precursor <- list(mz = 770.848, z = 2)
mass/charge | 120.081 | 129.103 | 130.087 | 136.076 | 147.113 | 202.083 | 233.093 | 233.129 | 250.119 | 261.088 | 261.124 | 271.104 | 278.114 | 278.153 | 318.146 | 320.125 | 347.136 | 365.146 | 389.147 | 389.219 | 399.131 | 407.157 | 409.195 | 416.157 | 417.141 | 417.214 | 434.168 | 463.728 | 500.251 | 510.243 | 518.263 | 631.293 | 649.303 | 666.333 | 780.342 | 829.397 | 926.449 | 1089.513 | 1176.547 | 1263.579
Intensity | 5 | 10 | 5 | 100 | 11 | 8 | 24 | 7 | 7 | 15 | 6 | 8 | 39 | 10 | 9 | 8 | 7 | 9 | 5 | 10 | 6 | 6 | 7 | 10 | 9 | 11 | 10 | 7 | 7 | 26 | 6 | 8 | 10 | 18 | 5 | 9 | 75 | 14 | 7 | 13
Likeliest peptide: YNSSYPYGVTMMK
ID confidence: 99%
Modifications: none; Share of listed intensity explained: 80%; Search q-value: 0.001; Neutral mass: 1539.681 Da; Order taken from the database: Y1-N2, G8-V9
Interpreted peaks:
mz,ion
129.103,y1-H2O
130.087,y1-NH3
136.076,immonium Y
147.113,y1
202.083,internal-NS
233.129,internal-YP-CO
250.119,a2
261.088,b2-NH3
261.124,internal-YP
278.114,b2
278.153,y2
318.146,internal-PYG
347.136,b3-H2O
365.146,b3
409.195,y3
417.214,internal-PYGV
434.168,b4-H2O
463.728,y8++
510.243,y4
518.263,internal-PYGVT
649.303,y6-NH3
666.333,y6
829.397,y7
926.449,y8
1089.513,y9
1176.547,y10
1263.579,y11

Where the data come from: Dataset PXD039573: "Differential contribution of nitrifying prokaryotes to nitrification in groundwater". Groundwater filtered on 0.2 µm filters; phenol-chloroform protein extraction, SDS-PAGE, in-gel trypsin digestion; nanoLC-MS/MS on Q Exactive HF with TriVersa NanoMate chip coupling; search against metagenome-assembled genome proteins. The protease used was trypsin. Instrument and fragmentation method: Q Exactive HF, HCD.